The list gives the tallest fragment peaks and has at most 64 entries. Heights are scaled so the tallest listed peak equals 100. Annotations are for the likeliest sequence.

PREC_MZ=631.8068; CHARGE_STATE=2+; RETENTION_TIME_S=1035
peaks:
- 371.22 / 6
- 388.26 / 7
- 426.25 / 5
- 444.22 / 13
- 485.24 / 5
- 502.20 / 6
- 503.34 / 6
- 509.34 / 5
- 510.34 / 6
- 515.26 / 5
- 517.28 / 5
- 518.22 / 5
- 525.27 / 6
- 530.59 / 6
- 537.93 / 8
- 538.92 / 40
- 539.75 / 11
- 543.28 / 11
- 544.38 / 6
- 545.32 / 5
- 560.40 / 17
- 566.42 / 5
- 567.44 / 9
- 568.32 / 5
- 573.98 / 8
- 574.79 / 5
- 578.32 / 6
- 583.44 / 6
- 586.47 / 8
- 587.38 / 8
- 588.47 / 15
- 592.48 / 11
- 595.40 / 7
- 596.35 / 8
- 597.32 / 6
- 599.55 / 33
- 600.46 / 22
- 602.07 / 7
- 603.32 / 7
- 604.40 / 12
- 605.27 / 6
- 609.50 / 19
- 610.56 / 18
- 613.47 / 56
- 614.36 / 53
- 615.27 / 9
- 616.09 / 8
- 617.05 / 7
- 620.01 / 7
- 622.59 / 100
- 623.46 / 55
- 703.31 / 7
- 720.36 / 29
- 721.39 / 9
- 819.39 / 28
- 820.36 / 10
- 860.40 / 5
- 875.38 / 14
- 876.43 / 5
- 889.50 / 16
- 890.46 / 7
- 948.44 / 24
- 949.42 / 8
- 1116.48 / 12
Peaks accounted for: [(388.26, "y3 +QIK"), (503.34, "y4 +D"), (560.40, "y5 +G"), (720.36, "y6 +C[Carbamidomethyl]"), (819.39, "y7 +V"), (948.44, "y8 +E"), (538.92, "y9++ +K"), (603.32, "y10++ +E"), (444.22, "b4"), (543.28, "b5 +V"), (875.38, "b8 +C[Carbamidomethyl]GD"), (1116.48, "b10 +QI"), (371.22, "y3-NH3"), (485.24, "y4-H2O"), (426.25, "b4-H2O"), (525.27, "b5-H2O"), (515.26, "a5"), (622.59, "prec-H2O++"), (544.38, "b5 M+1"), (721.39, "y6 M+1"), (820.36, "y7 M+1"), (876.43, "b8 M+1"), (949.42, "y8 M+1")]
Leading candidate: GEKEVC[Carbamidomethyl]GDQIK
Confidence: very strong
Next best: none
Mods: carbamidomethylation on C6 | Theoretical neutral mass: 1261.5973 Da | Observed mass: 1261.599 Da | Peptide ends: one end was not made by the enzyme

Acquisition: Sample conditions: run type: standard; material: synthetic tryptic peptide pool. Fragmentation: CID; instrument: Orbitrap Fusion ETD. Expect fragment mass errors of up to 0.5 m/z. Sample: chemically synthesised peptides.